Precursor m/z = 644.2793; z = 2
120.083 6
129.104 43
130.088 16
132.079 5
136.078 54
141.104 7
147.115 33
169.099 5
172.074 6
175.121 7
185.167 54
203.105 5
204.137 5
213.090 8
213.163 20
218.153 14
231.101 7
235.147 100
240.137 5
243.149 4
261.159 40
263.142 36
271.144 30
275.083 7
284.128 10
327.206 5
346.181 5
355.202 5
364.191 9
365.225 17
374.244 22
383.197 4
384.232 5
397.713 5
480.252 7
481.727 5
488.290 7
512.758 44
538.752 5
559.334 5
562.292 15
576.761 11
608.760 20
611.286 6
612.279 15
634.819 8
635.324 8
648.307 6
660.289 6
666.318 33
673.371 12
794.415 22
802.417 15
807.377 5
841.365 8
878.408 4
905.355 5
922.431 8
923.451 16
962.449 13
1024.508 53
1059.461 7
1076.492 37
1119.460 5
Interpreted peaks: y1 +R = 175.121; y5 = 611.286; y7 +M[Oxidation]M[Oxidation] = 905.355; y9 +DV = 1119.460; y10(2+) +P = 608.760; b2 +AP = 169.099; b3 +D = 284.128; b4 +V = 383.197; y7-CH4SO = 841.365; y10-CH4SO(2+) = 576.761; a2 = 141.104; a4 = 355.202; parent-CH4SO(2+) = 612.279; immonium Y = 136.078
Possible peptides:
1. APDVM[Oxidation]M[Oxidation]SAYDR [probable]
PTMs: oxidation on M5 and oxidation on M6
Molecular formula: C52H82N14O20S2
Monoisotopic mass: 1286.5271 Da
Bond coverage: 6 of 10
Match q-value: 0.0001
Observed mass: 1286.544 Da
Order taken from the database: S7-D10
Likely also present: YVTEKGEDFAK (2+, m/z 643.83): y1 = 147.115; y2 = 218.153; b2 = 263.142; b3 = 364.191; y3 = 365.225; y4 = 480.252; y6 = 666.318; y7 = 794.415; b8 = 922.431; y9 = 1024.508

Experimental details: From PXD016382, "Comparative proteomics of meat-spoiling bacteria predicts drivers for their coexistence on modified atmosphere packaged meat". Experimental condition: material: bacterial cells; medium: meat simulation medium; time: exponential growth phase. Proteolytic enzyme: trypsin. Measured on Q Exactive HF-X (HCD).